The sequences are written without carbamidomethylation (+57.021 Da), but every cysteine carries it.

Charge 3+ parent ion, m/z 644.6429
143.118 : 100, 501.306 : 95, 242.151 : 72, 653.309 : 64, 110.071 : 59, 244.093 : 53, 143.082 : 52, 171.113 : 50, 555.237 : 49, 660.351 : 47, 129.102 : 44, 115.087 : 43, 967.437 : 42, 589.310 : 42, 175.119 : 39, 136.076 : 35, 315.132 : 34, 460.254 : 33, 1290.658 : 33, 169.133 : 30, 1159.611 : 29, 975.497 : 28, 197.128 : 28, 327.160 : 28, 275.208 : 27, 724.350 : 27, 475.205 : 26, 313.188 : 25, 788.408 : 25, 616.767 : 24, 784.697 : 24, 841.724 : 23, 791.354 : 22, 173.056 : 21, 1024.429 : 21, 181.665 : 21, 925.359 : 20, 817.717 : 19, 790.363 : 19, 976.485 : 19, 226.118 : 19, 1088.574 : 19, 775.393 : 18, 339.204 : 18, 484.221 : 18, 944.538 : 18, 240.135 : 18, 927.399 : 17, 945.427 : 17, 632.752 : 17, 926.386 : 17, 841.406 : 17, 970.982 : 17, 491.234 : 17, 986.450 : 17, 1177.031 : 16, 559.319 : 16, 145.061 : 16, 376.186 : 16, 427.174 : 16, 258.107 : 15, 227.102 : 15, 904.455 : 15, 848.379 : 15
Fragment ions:
ion	m/z
imm H	110.07
imm Y	136.08
y1	175.12
internal APA	240.14
y5(2+)	327.16
b7(2+)	376.19
b4	427.17
b9-H2O(2+)	475.21
b9(2+)	484.22
b5-CH4SO	491.23
b5	555.24
y5-CH4SO	589.31
y5	653.31
y6-CH4SO	660.35
y6	724.35
y7-CH4SO	788.41
b9	967.44
Best match: AM(ox)HAQPVSELQAPAM(ox)YR
ID confidence: 0.90
Precursor error: +2.0 ppm
Backbone bonds with an ion: 7 of 16
Apparently also in the isolation window: GLAAAADGAAVGCGHAGDGNVHMAIACKDPEKK, charge 5, m/z 644.71; its peaks: b2 171.11, b3 242.15, y2 275.21, b4 313.19, y4 501.31, y7 904.46, y8 975.50, y9 1088.57, y10 1159.61, y11 1290.66

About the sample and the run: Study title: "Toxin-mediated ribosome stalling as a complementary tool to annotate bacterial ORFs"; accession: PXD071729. Species of origin: Mycobacterium tuberculosis H37Rv. The digest was prepared with trypsin. Data acquired on Orbitrap Eclipse.